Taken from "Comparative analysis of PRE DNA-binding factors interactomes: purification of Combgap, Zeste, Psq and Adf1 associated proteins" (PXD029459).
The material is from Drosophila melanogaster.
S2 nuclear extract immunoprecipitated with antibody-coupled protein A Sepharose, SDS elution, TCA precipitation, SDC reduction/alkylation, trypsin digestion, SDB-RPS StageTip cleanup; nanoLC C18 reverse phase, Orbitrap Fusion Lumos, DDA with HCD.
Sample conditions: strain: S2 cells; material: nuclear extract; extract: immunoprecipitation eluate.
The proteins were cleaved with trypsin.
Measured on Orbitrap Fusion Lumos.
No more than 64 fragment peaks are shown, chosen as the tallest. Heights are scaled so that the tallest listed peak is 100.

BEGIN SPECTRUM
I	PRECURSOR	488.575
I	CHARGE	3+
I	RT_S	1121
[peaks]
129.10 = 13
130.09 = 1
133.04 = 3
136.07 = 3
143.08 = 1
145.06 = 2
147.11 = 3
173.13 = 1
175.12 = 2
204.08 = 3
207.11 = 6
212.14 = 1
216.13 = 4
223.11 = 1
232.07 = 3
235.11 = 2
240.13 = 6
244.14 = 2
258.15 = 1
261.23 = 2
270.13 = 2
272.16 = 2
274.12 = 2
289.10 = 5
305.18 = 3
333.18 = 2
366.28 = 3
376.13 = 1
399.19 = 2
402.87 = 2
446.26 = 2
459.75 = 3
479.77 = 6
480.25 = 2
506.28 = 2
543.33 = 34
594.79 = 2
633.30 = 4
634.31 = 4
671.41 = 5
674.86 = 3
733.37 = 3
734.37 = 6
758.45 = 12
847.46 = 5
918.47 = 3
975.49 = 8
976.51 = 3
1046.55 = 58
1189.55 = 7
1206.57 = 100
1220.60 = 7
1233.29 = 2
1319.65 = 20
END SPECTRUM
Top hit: GSLC(cam)AGC(cam)SKPITGR, near certain, 99%
Monoisotopic mass: 1462.7021 Da
Matched intensity: 75%
Peak identities: 133.04: imm C(cam); 145.06: b2; 175.12: y1; 204.08: int. C(cam)A-CO; 216.13: int. SK; 232.07: int. C(cam)A; 240.13: b3-H2O; 258.15: b3; 272.16: y5++; 274.12: int. LC(cam); 289.10: int. C(cam)AG; 333.18: y3; 446.26: y4; 459.75: y8++; 543.33: y5; 594.79: y11-H2O++; 671.41: y6; 758.45: y7; 918.47: y8; 975.49: y9; 1046.55: y10; 1189.55: y11-NH3; 1206.57: y11; 1319.65: y12